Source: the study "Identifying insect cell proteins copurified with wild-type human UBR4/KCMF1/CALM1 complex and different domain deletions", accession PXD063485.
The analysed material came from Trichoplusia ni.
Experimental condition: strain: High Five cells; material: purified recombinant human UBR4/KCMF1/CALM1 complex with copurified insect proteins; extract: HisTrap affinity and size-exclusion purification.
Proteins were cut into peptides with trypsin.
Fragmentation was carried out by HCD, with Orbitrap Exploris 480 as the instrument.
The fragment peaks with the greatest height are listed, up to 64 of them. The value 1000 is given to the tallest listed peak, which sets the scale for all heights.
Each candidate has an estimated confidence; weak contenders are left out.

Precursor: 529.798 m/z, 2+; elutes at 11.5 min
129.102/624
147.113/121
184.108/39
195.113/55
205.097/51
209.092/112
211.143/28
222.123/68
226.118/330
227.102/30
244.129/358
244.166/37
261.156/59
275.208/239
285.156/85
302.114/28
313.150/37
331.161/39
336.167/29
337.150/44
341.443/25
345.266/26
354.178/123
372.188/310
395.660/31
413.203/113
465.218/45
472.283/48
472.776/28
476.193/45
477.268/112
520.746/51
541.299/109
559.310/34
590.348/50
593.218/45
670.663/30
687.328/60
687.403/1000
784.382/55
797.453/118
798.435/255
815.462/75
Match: DKQPLSDKK (highly likely)
Molecular formula: C45H79N13O16
Share of listed intensity explained: 80%
Bonds covered: 7 of 8
Observed mass: 1057.581 Da
Peak identities:
129.102,y1-18
147.113,y1
211.143,PL internal
226.118,b2-18
227.102,b2-17
244.129,b2
275.208,y2
313.150,SDK-18 internal
331.161,SDK internal
354.178,b3-18
372.188,b3
413.203,PLSD internal
472.283,y8^2
477.268,y4
541.299,PLSDK internal
590.348,y5
687.403,y6
784.382,b7
797.453,y7-18
798.435,y7-17
815.462,y7